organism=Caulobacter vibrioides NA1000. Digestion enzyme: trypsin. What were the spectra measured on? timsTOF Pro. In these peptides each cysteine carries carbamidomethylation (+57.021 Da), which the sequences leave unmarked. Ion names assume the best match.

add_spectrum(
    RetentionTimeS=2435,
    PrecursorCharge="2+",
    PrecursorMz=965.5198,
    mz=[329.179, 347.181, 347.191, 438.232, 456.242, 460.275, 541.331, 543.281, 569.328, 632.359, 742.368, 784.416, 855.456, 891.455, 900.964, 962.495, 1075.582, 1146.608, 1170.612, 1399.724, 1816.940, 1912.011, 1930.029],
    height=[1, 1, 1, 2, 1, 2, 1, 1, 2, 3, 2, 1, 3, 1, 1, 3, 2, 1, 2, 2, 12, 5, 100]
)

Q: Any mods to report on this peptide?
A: None to report.

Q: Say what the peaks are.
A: y3 +EAK at 347.191, y4 +L at 460.275, y6 +TA at 632.359, y8 +MQ at 891.455, y9 +A at 962.495, y10 +I at 1075.582, y11 +A at 1146.608, y18 at 1816.940, b5 at 456.242, b6 +L at 569.328, b8 +SQ at 784.416, b9 +A at 855.456, b12 +IAM at 1170.612, b14 +QT at 1399.724, y3-H2O at 329.179, b5-H2O at 438.232, a6 at 541.331, precursor at 1930.029

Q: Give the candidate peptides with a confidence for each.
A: IPGTSLSQAIAMQTALEAK
Reliability: 99%
Competing matches: none in contention